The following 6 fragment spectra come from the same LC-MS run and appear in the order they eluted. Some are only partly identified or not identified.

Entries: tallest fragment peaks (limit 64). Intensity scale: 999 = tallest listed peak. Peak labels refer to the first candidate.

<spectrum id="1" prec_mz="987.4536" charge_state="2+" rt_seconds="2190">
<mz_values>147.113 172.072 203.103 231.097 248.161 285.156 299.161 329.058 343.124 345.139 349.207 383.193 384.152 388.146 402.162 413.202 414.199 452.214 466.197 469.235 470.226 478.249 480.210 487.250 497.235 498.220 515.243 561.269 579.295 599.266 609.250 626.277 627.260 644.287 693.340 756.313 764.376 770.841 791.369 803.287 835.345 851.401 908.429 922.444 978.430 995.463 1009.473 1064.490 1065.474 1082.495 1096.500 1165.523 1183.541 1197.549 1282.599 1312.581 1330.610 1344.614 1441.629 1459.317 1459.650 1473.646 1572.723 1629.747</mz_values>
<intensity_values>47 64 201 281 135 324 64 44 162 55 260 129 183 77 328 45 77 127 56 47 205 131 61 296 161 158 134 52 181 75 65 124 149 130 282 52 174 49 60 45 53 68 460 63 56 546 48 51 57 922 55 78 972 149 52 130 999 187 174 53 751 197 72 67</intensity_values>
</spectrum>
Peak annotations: y1 at 147.11, y2 at 248.16, y3 at 349.21, y4 at 478.25, y5 at 579.30, y6 at 693.34, y7 at 764.38, y8 at 851.40, y9 at 908.43, y10 at 995.46, y11 at 1082.50, y12 at 1183.54, y13 at 1330.61, y14 at 1459.65, y15 at 1572.72, y16 at 1629.75, b2 at 231.10, b3 at 345.14, b4 at 402.16, b5 at 515.24, b6 at 644.29, y11-18 at 1064.49, y11-17 at 1065.47, y12-18 at 1165.52, y14-18 at 1441.63, b4-18 at 384.15, b5-18 at 497.24, b5-17 at 498.22, b6-18 at 626.28, b6-17 at 627.26, a2 at 203.10, a5 at 487.25, NG internal at 172.07, NGL internal at 285.16, NGLE internal at 414.20
Interpretation: SE(+14.02)NGLEFTSSGSANTETTK (prob. 90%)
Molecular formula: C80H128N22O36
Matched intensity: 79%
Backbone bonds with an ion: 17 of 18
Source protein: Non-selective voltage-gated ion channel VDAC1 (Vdac1, Q60932)
Stretches of unproven order: S1-E2

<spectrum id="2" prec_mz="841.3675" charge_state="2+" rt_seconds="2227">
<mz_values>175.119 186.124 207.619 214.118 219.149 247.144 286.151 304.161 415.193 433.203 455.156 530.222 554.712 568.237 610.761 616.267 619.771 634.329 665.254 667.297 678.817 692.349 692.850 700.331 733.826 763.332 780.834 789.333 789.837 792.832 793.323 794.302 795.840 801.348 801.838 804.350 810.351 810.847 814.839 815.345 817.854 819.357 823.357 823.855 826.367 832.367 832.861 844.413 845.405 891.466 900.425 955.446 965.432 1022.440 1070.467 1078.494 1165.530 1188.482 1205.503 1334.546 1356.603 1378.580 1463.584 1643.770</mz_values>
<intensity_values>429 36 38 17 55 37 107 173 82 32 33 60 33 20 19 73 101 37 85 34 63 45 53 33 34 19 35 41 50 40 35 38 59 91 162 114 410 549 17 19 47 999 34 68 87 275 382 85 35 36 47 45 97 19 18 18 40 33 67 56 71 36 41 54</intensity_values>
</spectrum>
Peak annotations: none made
Interpretation: no peptide assigned

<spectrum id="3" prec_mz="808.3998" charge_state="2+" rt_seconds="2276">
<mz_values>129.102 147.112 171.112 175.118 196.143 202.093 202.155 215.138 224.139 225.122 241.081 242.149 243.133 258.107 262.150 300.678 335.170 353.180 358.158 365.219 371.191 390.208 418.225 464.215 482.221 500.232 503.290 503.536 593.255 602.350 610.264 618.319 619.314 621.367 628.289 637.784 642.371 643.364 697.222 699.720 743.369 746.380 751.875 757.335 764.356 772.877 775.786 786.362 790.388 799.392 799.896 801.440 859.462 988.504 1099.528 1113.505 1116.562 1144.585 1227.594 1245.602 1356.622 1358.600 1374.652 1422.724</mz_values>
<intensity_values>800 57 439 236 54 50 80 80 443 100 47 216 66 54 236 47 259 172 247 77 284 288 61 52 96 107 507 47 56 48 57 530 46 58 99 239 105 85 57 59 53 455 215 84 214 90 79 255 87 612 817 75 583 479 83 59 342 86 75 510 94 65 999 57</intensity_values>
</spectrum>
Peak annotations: y1 at 175.12, y2 at 262.15, y3 at 390.21, y4 at 503.29, y5 at 618.32, y6 at 746.38, y7 at 859.46, y8 at 988.50, y9 at 1116.56, y10 at 1245.60, y11 at 1374.65, y12(2+) at 751.88, b2 at 242.15, b3 at 371.19, b4 at 500.23, b5 at 628.29, b6 at 757.34, b9 at 1113.51, y9-17 at 1099.53, y10-18 at 1227.59, y11-18 at 1356.62, y12-17(2+) at 743.37, b2-18 at 224.14, b2-17 at 225.12, b3-18 at 353.18, b4-18 at 482.22, precursor-18(2+) at 799.39, EL-28 internal at 215.14, EL internal at 243.13, EQ internal at 258.11, precursor-18(2+) isotope at 799.90
Interpretation: (+42.01)-AKEEQELQDIQSR (prob. 85%)
Molecular formula: C66H110N20O27
Matched intensity: 68%
Backbone bonds with an ion: 12 of 12
Source protein: Neuronal membrane glycoprotein M6-b (Gpm6b, P35803)
Stretches of unproven order: none

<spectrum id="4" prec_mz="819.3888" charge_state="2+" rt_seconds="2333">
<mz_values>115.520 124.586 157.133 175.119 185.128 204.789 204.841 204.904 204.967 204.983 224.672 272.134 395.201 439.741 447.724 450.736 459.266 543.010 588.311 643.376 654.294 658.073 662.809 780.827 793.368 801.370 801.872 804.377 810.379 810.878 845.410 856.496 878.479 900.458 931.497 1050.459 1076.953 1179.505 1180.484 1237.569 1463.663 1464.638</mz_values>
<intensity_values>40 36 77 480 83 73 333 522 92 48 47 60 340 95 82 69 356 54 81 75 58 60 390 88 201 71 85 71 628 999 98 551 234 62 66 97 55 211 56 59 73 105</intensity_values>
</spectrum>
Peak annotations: none made
Interpretation: no reliable match

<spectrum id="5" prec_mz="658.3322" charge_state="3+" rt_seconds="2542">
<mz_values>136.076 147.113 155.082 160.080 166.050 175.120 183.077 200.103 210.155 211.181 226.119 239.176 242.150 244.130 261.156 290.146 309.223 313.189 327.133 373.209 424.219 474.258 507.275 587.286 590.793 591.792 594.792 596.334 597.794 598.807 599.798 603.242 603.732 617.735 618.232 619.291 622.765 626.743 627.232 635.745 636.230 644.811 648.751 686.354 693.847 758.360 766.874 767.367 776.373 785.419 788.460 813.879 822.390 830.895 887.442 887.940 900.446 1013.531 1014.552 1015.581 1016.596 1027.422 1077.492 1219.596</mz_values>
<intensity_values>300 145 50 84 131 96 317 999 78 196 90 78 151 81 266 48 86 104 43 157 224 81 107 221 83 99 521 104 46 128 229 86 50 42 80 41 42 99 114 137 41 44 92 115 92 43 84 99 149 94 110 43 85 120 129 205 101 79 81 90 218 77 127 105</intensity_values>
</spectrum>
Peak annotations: none made
Interpretation: unassigned

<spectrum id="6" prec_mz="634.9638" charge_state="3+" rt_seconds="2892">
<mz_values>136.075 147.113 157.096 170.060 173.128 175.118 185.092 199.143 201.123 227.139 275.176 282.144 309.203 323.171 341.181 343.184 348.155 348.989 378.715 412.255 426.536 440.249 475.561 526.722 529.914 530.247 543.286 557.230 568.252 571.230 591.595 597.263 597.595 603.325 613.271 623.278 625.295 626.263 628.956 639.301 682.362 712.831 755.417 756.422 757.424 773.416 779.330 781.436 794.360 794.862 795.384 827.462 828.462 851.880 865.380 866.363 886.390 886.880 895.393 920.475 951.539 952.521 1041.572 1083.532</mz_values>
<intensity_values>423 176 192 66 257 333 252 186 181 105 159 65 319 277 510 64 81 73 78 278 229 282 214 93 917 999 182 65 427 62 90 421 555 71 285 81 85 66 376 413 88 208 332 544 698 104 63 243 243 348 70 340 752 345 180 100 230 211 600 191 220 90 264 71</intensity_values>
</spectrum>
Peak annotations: y1 at 175.12, y9(2+) at 526.72, y11(2+) at 639.30, y12(2+) at 712.83, y13(2+) at 794.36, y13(3+) at 529.91, y14(2+) at 851.88, y14(3+) at 568.25, y15(2+) at 895.39, y15(3+) at 597.26, b2 at 201.12, y15-18(2+) at 886.39, y15-17(2+) at 886.88, a2 at 173.13, precursor-18(3+) at 628.96, Y immonium at 136.08, y13(3+) isotope at 530.25, y15(3+) isotope at 597.60, y13(2+) isotope at 794.86
Interpretation: LSDYFPKPYPNPEAAR plus a potassium ion in place of a proton (+37.956 Da), site not determined (prob. 40%)

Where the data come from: Origin (species): Mus musculus. Recorded for this sample: medium: heavy lysine (13C6-lysine) diet. enzyme=trypsin. Fragment spectra were generated by HCD and measured on Q Exactive.